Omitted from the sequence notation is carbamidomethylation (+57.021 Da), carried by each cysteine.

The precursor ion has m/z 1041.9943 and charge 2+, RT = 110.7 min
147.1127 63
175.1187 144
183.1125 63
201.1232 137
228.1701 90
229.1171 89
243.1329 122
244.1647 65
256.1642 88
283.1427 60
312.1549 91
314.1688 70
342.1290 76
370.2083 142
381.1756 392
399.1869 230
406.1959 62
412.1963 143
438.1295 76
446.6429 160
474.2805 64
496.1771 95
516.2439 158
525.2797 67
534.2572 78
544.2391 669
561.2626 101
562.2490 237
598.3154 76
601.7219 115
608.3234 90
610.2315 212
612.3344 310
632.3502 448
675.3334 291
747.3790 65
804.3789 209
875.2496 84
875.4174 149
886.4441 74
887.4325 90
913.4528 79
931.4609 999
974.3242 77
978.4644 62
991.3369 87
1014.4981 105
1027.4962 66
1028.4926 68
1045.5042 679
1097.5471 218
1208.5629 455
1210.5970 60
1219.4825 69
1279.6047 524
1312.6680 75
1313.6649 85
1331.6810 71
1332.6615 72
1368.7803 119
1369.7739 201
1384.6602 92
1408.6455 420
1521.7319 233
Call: (pyro)-QSLSYLEAYNPSDGTWLR (high)
Modifications: cyclisation to pyroglutamate on the N-terminus
Calculated monoisotopic mass: 2081.9694 Da
Precursor error: +2.2 ppm
Protein's organism: Homo sapiens
Peak annotations: 931.4609 y(8), 1045.5042 y(9), 544.2391 b(5)-H2O, 1279.6047 y(11), 1208.5629 y(10), 632.3502 y(5), 1408.6455 y(12), 381.1756 b(4)-H2O, 675.3334 b(6), 562.2490 b(5), 1521.7319 y(13), 399.1869 b(4), 804.3789 b(7), 875.4174 b(8), 175.1187 y(1), 201.1232 internal SL, 243.1329 internal LE, 312.1549 b(3), 913.4528 y(8)-H2O, 534.2572 a(5), 314.1688 internal LEA, 1028.4926 y(9)-H2O isotope, 1027.4962 y(9)-H2O, 747.3790 y(6), 474.2805 y(3), 183.1125 internal SL-H2O, 406.1959 internal YLE

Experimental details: Origin (species): Homo sapiens. Sample conditions: strain: NB4; material: cells; medium: RPMI-1640; method: label-free nanoLC-MS/MS, Q Exactive, Top10 HCD. Protease for the digest: trypsin. Method used for fragmentation: HCD.